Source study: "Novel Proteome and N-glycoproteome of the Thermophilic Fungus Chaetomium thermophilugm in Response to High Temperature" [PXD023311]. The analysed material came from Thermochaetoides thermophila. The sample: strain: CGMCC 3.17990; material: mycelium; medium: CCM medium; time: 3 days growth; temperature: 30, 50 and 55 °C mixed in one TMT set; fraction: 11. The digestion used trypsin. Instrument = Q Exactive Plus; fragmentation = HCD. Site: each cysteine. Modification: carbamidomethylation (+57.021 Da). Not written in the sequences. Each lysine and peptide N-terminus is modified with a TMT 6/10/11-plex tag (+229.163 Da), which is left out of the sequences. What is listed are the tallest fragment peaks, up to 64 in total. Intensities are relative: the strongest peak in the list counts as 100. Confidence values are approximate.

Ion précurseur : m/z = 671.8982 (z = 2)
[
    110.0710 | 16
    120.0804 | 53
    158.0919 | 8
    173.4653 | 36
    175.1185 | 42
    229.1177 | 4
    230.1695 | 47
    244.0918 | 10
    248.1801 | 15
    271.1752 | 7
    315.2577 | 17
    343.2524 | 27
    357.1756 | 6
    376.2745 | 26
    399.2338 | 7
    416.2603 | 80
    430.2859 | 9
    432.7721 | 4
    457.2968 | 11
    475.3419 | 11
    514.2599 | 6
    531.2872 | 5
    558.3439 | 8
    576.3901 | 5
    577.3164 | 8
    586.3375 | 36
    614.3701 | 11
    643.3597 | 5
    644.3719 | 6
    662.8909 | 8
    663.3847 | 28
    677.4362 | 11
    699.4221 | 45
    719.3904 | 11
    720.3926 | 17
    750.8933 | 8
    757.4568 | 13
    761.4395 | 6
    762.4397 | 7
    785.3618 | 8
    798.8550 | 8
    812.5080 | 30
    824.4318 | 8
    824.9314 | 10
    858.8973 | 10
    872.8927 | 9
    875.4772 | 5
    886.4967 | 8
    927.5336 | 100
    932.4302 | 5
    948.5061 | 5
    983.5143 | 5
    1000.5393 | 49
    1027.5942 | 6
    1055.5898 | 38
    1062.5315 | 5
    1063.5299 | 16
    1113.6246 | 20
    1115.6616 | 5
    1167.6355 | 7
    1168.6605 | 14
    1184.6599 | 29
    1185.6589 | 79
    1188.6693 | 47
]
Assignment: LNELLDQIR
Confidence in the match: 99%
Modified residues: only the fixed ones | Calculated mass: 1341.7819 Da | Mass error: -0.0 ppm | Backbone bonds with an ion: 8 of 8 | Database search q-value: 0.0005 | Taxon: Chaetomium thermophilum | Precursor neutral mass: 1341.782 Da
Assigned peaks: 175.1185 y1 +R | 416.2603 y3 +QI | 531.2872 y4 +D | 644.3719 y5 +L | 757.4568 y6 +L | 886.4967 y7 +E | 1000.5393 y8 +N | 343.2524 b1 +L | 457.2968 b2 +N | 586.3375 b3 +E | 699.4221 b4 +L | 812.5080 b5 +L | 927.5336 b6 +D | 1055.5898 b7 +Q | 158.0919 y1-NH3 | 271.1752 y2-NH3 | 399.2338 y3-NH3 | 514.2599 y4-NH3 | 983.5143 y8-NH3 | 315.2577 a1 | 558.3439 a3 | 1027.5942 a7 | 662.8909 precursor-H2O(2+) | 663.3847 precursor-NH3(2+) | 229.1177 internal LD | 244.0918 internal NE | 357.1756 internal NEL | 230.1695 cleaved tag